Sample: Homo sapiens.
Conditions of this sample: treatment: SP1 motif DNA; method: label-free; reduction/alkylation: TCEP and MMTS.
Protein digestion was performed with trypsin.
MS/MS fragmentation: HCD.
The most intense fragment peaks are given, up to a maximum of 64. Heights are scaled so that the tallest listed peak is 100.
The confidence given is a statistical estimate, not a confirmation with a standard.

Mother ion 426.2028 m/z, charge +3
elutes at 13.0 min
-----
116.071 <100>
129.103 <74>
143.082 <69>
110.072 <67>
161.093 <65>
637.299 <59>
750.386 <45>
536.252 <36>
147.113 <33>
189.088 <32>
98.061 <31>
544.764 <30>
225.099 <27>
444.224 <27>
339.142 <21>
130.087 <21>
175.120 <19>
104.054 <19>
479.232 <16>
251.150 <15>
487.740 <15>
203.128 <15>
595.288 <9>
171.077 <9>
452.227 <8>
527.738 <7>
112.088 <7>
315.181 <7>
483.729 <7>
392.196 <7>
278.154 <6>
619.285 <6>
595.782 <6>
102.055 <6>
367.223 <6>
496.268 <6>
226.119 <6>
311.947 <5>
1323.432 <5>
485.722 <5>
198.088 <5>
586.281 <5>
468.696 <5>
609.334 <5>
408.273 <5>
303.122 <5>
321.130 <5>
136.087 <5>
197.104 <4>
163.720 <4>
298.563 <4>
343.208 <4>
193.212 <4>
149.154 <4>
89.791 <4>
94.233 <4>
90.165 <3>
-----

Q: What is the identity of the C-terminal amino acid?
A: Lysine (K)

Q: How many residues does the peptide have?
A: The peptide has 12 residues.

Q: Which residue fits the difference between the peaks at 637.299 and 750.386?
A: Here the gap is 113.087, a match for leucine or isoleucine (L/I) with its residue mass of 113.084.

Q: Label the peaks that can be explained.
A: 147.113 = y(1) +K | 278.154 = y(2) +M | 392.196 = y(3) +N | 479.232 = y(4) +S | 637.299 = y(6) +GT | 750.386 = y(7) +L | 444.224 = y(8)++ +H | 487.740 = y(9)++ +S | 544.764 = y(10)++ +N | 595.288 = y(11)++ +T | 189.088 = b(2) +ST | 129.103 = y(1)-H2O | 130.087 = y(1)-NH3 | 619.285 = y(6)-H2O | 536.252 = y(10)-NH3++ | 586.281 = y(11)-H2O++ | 171.077 = b(2)-H2O | 161.093 = a(2) | 197.104 = internal-SH-CO | 225.099 = internal-SH | 251.150 = internal-HL | 321.130 = internal-NSH-H2O | 339.142 = internal-NSH | 452.227 = internal-NSHL | 104.054 = immonium M | 110.072 = immonium H

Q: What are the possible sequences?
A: STNSHLGTSNMK, 98%

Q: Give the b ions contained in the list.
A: b2.

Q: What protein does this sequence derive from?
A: Replication factor C subunit 1 (RFC1, P35251), residues 131 to 142.